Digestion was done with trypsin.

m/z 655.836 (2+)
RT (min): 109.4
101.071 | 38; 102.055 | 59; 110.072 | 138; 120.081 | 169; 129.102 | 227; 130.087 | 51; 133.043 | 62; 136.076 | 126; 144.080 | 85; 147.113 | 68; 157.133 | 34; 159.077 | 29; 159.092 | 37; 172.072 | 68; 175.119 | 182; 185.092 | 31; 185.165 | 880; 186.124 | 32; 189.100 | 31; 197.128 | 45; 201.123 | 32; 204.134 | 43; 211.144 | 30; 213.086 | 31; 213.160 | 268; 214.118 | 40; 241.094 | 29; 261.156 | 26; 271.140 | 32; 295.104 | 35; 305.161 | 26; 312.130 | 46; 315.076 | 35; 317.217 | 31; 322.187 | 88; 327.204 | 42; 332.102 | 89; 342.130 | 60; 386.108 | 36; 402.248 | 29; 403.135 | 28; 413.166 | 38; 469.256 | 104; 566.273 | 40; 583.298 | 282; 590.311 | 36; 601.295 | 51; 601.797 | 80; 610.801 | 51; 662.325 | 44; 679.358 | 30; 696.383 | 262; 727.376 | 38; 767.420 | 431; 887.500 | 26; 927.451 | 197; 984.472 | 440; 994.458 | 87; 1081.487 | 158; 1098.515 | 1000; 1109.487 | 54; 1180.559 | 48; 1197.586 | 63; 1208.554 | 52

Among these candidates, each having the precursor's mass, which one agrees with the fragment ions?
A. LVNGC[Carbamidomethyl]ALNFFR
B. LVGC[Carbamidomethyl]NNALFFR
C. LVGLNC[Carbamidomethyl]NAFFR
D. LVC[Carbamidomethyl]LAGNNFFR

A fits best.

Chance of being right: 0.99
Explained peaks: {"175.119": "y1", "322.187": "y2", "469.256": "y3", "583.298": "y4", "696.383": "y5", "767.420": "y6", "927.451": "y7", "984.472": "y8", "1098.515": "y9", "1197.586": "y10", "213.160": "b2", "327.204": "b3", "305.161": "y2-NH3", "566.273": "y4-NH3", "679.358": "y5-NH3", "1081.487": "y9-NH3", "1180.559": "y10-NH3", "185.165": "a2", "172.072": "internal-NG", "186.124": "internal-VN-CO", "214.118": "internal-VN", "271.140": "internal-VNG", "332.102": "internal-NGC[Carbamidomethyl]", "120.081": "Imm-F", "133.043": "Imm-C(cam)"}